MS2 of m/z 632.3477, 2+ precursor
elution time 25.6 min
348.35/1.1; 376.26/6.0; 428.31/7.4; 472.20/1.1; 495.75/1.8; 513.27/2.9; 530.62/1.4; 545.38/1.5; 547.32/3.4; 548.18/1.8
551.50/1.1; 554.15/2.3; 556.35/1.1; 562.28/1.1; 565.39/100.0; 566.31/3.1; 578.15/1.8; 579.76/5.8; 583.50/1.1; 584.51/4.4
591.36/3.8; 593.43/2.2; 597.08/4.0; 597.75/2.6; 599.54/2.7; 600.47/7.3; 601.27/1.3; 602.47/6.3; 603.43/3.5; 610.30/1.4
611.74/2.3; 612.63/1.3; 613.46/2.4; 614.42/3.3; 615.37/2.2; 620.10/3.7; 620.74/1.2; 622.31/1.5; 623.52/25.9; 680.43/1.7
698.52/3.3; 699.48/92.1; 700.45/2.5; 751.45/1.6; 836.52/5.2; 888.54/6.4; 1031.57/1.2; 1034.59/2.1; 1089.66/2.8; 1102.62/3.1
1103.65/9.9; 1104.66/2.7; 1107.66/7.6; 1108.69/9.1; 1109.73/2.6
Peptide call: [+304.2071]-AHADHPGVR
Conf.: 0.99
Other contenders: none
Precursor error: +0.3 ppm; Share of listed intensity explained: 65%; Bonds covered: 6 of 8; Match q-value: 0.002; Observed mass: 1262.681 Da; Residues whose order the peaks leave open: P6-V8
Peak labels: 428.31 [y4], 513.27 [b2], 565.39 [y5], 584.51 [b3], 623.52 [parent-H2O 2+], 699.48 [b4], 700.45 [b4 isotope], 836.52 [b5], 888.54 [y8], 1089.66 [b8]

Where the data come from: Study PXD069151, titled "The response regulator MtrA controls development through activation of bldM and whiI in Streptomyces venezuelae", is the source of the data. The sample was sourced from Streptomyces venezuelae. For digestion, trypsin was used. Instrument and fragmentation method: Orbitrap Eclipse, CID. Fragment tolerance: 0.5 m/z.